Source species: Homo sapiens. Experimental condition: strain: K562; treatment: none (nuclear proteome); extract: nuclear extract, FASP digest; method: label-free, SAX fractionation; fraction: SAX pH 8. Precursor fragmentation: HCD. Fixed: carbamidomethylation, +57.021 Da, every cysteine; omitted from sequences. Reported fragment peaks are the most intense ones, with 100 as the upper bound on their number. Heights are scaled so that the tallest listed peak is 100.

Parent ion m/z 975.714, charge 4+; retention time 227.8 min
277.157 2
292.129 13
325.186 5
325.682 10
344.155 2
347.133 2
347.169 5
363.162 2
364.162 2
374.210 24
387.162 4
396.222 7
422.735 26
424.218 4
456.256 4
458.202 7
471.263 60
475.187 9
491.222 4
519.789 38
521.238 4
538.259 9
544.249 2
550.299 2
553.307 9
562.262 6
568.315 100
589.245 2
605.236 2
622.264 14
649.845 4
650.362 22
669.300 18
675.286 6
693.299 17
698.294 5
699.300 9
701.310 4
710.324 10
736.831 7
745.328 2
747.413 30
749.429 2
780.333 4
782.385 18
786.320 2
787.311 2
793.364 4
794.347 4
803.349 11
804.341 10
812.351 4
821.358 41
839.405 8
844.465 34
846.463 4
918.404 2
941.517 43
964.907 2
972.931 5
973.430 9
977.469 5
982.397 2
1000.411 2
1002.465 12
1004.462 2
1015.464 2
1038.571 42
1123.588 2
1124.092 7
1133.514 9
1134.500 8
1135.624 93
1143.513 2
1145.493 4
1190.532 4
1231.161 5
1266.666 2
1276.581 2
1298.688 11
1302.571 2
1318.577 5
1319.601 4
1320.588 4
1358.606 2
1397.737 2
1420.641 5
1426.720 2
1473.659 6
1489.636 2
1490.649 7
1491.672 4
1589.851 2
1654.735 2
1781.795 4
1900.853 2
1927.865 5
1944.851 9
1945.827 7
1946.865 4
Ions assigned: y(5)²⁺ = 277.157; internal YQ = 292.129; y(6)²⁺ = 325.682; internal SQQ = 344.155; b(3) = 347.133; internal QFA = 347.169; internal AYQ = 363.162; y(7)²⁺ = 374.210; y(8)²⁺ = 422.735; internal PPGAT = 424.218; y(4) = 456.256; y(9)²⁺ = 471.263; internal SQQF = 491.222; y(10)²⁺ = 519.789; internal PPGATN = 538.259; y(5) = 553.307; y(11)²⁺ = 568.315; b(5)-NH3 = 605.236; b(5) = 622.264; y(12)²⁺ = 649.845; y(6) = 650.362; b(6)-H2O = 675.286; b(6) = 693.299; y(7) = 747.413; a(7) = 793.364; b(7)-H2O = 803.349; b(7)-NH3 = 804.341; b(7) = 821.358; y(8) = 844.465; b(8) = 918.404; y(9) = 941.517; b(9) = 1015.464; y(10) = 1038.571; y(11) = 1135.624; b(11) = 1143.513; y(12) = 1298.688; b(13) = 1358.606; b(14) = 1489.636
Rank 1: MSQQFAQPPGATNMIGYMGQTAYQYPPPPPPPPPSR
How sure: very high, 99%
Chemical formula: C176H259N45O50S3 | Monoisotopic mass: 3898.8270 Da | Intensity explained: 69% | Bonds covered: 18 of 35 | Protein: Probable ATP-dependent RNA helicase DDX17 (DDX17, Q92841) | Residues: 693-728 | Organism: Homo sapiens | Neutral mass: 3898.827 Da